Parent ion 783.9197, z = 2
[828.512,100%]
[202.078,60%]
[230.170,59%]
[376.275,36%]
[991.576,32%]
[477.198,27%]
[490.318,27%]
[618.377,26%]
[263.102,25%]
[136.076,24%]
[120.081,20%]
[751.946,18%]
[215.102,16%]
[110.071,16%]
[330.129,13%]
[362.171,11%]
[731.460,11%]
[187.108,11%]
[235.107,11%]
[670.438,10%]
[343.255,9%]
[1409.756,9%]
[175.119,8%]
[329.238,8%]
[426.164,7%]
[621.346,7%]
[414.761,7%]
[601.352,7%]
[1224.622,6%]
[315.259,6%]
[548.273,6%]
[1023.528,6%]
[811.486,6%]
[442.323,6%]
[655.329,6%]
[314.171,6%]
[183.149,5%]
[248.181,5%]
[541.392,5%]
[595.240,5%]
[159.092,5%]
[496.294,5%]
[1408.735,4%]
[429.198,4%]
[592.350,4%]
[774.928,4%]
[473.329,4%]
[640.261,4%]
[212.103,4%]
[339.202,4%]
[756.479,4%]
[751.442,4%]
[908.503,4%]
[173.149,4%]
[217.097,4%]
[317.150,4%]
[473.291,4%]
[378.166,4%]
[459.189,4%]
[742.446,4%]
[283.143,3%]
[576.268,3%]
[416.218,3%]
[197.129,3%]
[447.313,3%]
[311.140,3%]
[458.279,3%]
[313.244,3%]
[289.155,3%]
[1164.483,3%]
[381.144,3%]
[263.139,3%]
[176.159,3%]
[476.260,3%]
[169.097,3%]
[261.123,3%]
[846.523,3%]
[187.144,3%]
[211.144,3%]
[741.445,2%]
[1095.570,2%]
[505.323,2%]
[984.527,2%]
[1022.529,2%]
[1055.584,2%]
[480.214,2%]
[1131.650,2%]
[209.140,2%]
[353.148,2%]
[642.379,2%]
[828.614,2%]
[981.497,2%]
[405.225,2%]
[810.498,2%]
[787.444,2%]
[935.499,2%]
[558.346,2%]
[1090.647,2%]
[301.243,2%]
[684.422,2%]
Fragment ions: 376.28: y1+, 490.32: y2+, 618.38: y3+, 731.46: y4+, 828.51: y5+, 414.76: y5++, 991.58: y6+, 496.29: y6++, 1090.65: y7+, 263.10: b2+, 362.17: b3+, 477.20: b4+, 576.27: b5+, 473.29: y2-NH3+, 601.35: y3-NH3+, 811.49: y5-NH3+, 459.19: b4-H2O+, 235.11: a2+, 548.27: a5+, 183.15: internal-PL-CO, 187.11: internal-DV-CO, 211.14: internal-PL, 215.10: internal-DV, 261.12: internal-YP, 263.14: internal-VY, 314.17: internal-VDV, 330.13: internal-DVD, 339.20: internal-PLQ, 378.17: internal-DVY, 429.20: internal-DVDV, 120.08: Imm-F, 136.08: Imm-Y, 230.17: intact tag
Plausible peptides:
1. FDVDVYPLQNK(+229.16) 0.99
Calculated mass: 1565.8292 Da
Mass error: -2.8 ppm
Share of listed intensity explained: 60%
Cleavages seen: 9 of 10
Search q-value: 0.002
Protein: MvdD family ATP-grasp ribosomal peptide maturase (EU348_03705, A0A411DIW1)
Position in protein: 33-43

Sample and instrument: Sample from Chryseobacterium sp. P567. Digestion protease: trypsin. Fragmentation by HCD; spectra measured on Orbitrap Exploris 480.